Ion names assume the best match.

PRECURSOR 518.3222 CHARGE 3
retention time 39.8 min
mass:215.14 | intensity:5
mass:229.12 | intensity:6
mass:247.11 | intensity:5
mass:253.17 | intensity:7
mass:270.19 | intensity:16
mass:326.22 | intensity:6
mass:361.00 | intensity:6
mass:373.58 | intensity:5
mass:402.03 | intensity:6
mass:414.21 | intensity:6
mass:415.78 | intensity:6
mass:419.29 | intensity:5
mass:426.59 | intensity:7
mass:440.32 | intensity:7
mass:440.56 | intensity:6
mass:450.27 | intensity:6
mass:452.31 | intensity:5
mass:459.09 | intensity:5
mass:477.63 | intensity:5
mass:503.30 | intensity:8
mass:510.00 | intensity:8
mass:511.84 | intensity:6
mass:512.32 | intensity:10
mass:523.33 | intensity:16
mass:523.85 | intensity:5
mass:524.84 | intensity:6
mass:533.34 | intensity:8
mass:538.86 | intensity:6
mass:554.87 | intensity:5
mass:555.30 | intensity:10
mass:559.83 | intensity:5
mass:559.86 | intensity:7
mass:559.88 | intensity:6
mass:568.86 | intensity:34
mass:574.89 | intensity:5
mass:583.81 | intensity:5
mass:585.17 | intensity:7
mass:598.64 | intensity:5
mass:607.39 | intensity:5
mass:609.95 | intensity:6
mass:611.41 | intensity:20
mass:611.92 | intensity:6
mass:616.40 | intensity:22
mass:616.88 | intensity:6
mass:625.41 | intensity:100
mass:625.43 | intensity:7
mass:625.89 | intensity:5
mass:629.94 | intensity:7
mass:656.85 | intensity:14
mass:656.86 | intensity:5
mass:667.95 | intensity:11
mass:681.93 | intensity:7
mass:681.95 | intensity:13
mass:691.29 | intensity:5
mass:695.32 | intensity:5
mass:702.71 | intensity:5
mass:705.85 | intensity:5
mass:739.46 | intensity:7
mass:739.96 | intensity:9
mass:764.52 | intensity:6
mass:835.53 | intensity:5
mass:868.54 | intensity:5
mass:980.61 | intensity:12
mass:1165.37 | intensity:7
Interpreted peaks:
| m/z | ion |
|---|---|
| 215.14 | int. LT |
| 229.12 | int. ID |
| 270.19 | b2 |
| 326.22 | b6(2+) |
| 512.32 | p-H2O(3+) |
| 523.33 | b5 |
| 533.34 | b10(2+) |
| 559.86 | b11-H2O(2+) |
| 568.86 | b11(2+) |
| 616.40 | b12-H2O(2+) |
| 625.41 | b12(2+) |
| 681.95 | b13(2+) |
| 739.46 | b14(2+) |
| 739.96 | b14(2+) isotope |
| 764.52 | b7 |
Peptide: LRPGVKLTLSALIDG, 99%
Mods: none
Monoisotopic mass: 1551.9348 Da
Mass error: +6.4 ppm
Matched intensity: 45%
Cleavages seen: 9 of 14
Protein: Non-selective voltage-gated ion channel VDAC3 (Vdac3, Q60931)
Protein positions: 251-265
Residues the ladder does not order: L1-R2, P3-V5, T8-S10

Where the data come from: Source species: Mus musculus. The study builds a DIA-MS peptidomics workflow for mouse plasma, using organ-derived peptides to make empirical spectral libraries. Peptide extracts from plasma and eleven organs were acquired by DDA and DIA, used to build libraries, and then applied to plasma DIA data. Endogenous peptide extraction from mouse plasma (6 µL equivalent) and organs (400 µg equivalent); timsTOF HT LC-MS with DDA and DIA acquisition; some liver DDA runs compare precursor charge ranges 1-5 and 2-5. Experimental condition: material: liver; extract: endogenous peptide extract. Digestion: none; peptides measured without protease treatment. Acquired on timsTOF HT.